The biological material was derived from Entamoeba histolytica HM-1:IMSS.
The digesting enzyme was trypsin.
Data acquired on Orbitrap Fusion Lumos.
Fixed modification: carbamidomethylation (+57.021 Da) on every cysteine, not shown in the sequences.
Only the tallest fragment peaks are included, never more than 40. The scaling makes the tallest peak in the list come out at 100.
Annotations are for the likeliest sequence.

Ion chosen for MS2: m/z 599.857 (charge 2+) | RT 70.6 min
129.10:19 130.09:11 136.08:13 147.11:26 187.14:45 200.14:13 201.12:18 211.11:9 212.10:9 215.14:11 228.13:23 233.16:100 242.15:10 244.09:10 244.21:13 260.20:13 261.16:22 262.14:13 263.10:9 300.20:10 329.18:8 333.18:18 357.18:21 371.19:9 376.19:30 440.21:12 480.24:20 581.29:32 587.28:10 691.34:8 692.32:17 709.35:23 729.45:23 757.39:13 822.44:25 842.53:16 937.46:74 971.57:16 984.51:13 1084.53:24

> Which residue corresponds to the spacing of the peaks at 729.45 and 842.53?
Gap of 113.08 observed, consistent with residue mass 113.08 for leucine or isoleucine (L/I).

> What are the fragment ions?
147.11  y1 +K
260.20  y2 +L
729.45  y6
842.53  y7 +L
971.57  y8 +E
228.13  b2 +IN
357.18  b3 +E
129.10  y1-H2O
130.09  y1-NH3
211.11  b2-NH3
581.29  b5-H2O
709.35  b6-H2O
822.44  b7-H2O
200.14  a2
329.18  a3
371.19  int(LEQ)

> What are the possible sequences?
INELEQLVLK
Match probability: 0.85
Runners-up: INEINEIIIK (0.15)
The evidence is split between these peptides.
Likely interfering peptide: LFDIQTFADK (2+), giving b2 261.16, y2 262.14, y3 333.18, b3 376.19, y4 480.24, y8 937.46, y9 1084.53